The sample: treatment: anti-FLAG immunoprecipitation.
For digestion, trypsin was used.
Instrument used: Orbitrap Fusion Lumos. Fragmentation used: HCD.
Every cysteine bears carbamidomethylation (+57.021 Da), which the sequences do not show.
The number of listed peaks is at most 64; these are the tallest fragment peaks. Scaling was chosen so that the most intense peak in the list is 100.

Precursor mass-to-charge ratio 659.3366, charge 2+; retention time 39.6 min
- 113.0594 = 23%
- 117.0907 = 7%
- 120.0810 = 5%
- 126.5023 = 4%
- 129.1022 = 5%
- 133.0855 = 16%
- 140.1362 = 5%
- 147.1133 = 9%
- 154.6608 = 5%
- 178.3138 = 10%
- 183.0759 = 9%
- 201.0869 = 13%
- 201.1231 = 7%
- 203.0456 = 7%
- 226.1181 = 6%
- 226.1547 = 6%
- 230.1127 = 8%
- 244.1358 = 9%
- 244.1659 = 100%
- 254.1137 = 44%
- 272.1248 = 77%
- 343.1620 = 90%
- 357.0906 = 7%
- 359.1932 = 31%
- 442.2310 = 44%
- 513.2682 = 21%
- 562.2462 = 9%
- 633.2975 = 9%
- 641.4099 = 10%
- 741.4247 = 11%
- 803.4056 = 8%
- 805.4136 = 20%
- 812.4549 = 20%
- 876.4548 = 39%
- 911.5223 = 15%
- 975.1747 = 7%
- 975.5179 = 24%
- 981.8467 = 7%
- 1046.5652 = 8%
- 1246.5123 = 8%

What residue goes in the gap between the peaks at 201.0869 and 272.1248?
Observed 71.0379, residue mass 71.0371, matched to alanine (A).

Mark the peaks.
ion	m/z
y1-H2O	129.1022
y1	147.1133
b2-H2O	183.0759
b2	201.0869
y2-H2O	226.1547
internal-SAA	230.1127
y2	244.1659
b3-H2O	254.1137
b3	272.1248
b4	343.1620
y3	359.1932
b5	442.2310
b6	513.2682
y7	805.4136
y8-CH4SO	812.4549
y8	876.4548
y9-CH4SO	911.5223
y9	975.5179
y10	1046.5652

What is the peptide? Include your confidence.
[+42.0106]-ASAAVASM[+15.9949]VLDPK
Certainty: confident

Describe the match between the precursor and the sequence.
The error is -4.5 ppm, given a calculated m/z of 659.3396.

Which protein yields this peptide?
26S proteasome regulatory subunit 6B homolog (RPT3, Q9SEI4), residues 2 to 14; number of other genes with the same peptide: 1.

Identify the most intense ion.
That's y2 at m/z 244.1659, in other words the last 2 residues (PK), charge 1+.